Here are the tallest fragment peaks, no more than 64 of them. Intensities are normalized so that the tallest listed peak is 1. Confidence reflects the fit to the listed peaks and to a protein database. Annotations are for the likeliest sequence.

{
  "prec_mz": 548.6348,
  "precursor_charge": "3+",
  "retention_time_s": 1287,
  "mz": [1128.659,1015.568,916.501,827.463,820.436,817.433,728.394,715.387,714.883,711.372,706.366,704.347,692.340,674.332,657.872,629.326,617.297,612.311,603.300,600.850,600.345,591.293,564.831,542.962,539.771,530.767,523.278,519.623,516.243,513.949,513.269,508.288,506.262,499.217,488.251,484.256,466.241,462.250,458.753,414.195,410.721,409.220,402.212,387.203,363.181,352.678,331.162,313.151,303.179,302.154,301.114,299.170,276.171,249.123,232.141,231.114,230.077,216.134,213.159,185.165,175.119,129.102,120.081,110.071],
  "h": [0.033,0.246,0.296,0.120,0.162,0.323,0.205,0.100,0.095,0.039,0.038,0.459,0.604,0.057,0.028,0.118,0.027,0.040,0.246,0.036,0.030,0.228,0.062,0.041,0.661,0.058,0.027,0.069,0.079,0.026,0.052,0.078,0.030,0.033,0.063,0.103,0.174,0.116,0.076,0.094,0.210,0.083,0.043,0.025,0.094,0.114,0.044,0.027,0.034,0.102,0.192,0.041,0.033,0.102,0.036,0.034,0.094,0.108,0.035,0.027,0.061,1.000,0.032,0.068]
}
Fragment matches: 175.119 y1, 303.179 y2, 466.241 y3, 603.300 y4, 302.154 y4++, 704.347 y5, 352.678 y5++, 817.433 y6, 409.220 y6++, 916.501 y7, 458.753 y7++, 1015.568 y8, 508.288 y8++, 1128.659 y9, 564.831 y9++, 600.345 y10++, 714.883 y12++, 519.623 y13+++, 216.134 b2, 331.162 b3, 516.243 b5, 629.326 b6, 728.394 b7, 827.463 b8, 706.366 y12-NH3++, 313.151 b3-H2O, 499.217 b5-NH3, 711.372 b7-NH3, 542.962 precursor-NH3+++, 185.165 int IV-CO, 213.159 int IV, 230.077 int DN, 299.170 int NAI, 301.114 int DNA, 414.195 int DNAI, 110.071 Imm-H, 600.850 y10++ isotope, 715.387 y12++ isotope
Suggested sequence: SKDNAIVVITHYQR
Conf.: 99%
Calculated monoisotopic mass: 1642.8791 Da
Mass error: +2.1 ppm
Explained intensity: 51%
Bonds covered: 13 of 13
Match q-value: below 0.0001
Precursor neutral mass: 1642.883 Da

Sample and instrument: Species in the dataset: Cellulophaga lytica and Pseudosulfitobacter pseudonitzschiae. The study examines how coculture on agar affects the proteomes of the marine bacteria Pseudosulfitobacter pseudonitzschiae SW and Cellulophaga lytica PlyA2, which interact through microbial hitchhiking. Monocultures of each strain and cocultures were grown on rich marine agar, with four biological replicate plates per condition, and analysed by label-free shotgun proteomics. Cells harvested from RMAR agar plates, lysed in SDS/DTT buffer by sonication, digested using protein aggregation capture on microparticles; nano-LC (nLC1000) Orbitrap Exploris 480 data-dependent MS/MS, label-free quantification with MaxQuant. Experimental condition: material: cells from agar colonies; medium: RMAR agar (1.2% agar). Proteins were cut into peptides with trypsin. Acquisition: HCD on Orbitrap Exploris 480.